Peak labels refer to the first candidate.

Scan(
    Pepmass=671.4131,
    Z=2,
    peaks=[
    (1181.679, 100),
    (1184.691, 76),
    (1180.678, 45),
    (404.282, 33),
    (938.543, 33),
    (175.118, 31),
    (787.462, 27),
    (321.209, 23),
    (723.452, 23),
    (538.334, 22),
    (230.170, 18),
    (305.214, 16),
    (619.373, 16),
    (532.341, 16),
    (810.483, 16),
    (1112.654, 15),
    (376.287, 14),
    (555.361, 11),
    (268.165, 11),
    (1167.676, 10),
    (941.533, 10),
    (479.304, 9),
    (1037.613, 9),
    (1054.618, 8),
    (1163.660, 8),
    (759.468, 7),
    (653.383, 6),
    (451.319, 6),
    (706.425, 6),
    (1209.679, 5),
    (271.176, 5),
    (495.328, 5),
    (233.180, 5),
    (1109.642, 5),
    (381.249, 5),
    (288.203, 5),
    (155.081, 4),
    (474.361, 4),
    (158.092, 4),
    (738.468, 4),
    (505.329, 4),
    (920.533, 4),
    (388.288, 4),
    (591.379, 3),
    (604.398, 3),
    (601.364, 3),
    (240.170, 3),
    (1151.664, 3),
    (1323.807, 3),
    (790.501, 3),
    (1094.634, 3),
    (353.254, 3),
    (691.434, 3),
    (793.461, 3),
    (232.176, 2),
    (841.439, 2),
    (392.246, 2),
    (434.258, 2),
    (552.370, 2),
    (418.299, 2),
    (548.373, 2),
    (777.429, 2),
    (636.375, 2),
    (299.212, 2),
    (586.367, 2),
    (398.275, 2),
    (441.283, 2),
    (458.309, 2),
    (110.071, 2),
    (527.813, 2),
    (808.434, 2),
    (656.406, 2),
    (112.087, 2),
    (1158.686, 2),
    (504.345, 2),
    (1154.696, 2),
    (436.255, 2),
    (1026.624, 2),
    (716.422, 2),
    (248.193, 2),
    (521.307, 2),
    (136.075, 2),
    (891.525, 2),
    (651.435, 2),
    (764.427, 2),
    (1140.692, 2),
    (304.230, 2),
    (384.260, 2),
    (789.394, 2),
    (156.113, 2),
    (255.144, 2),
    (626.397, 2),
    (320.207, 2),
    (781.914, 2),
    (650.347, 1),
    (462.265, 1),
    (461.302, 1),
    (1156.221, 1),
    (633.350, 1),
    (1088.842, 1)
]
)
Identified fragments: 112.087 -> imm(R-NH3), 158.092 -> y1-NH3, 175.118 -> y1, 268.165 -> PGL internal, 271.176 -> y2-NH3, 288.203 -> y2, 305.214 -> whole tag, 376.287 -> a1, 381.249 -> PGLL internal, 384.260 -> y3-NH3, 404.282 -> b1, 436.255 -> PAPGL internal, 441.283 -> y4-NH3, 458.309 -> y4, 504.345 -> a2, 532.341 -> b2, 538.334 -> y5-NH3, 555.361 -> y5, 591.379 -> a3, 601.364 -> b3-H2O, 619.373 -> b3, 626.397 -> y6, 706.425 -> y7-NH3, 716.422 -> b4, 723.452 -> y7, 759.468 -> a5, 787.462 -> b5, 793.461 -> y8-NH3, 810.483 -> y8, 920.533 -> y9-H2O, 938.543 -> y9, 941.533 -> b7, 1026.624 -> a8, 1054.618 -> b8
Peptide call: (tmtpro)-VQSPAPGLLR
Confidence in the match: 99%
Error: +1.2 ppm
Matched intensity: 43%
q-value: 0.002
Protein match: Sodium/glucose cotransporter 2 (Slc5a2, Q923I7)
Observed mass: 1340.812 Da
Peptide ends: one end was not made by the enzyme
Residues whose order the peaks leave open: none

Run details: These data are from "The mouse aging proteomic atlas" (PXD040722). Biological source: Mus musculus. Recorded for this sample: strain: C57BL/6J; genotype: wild type; mixed in run: ages 6, 15, 24 and 30 months. Enzyme: trypsin. Instrument | Orbitrap Fusion Lumos.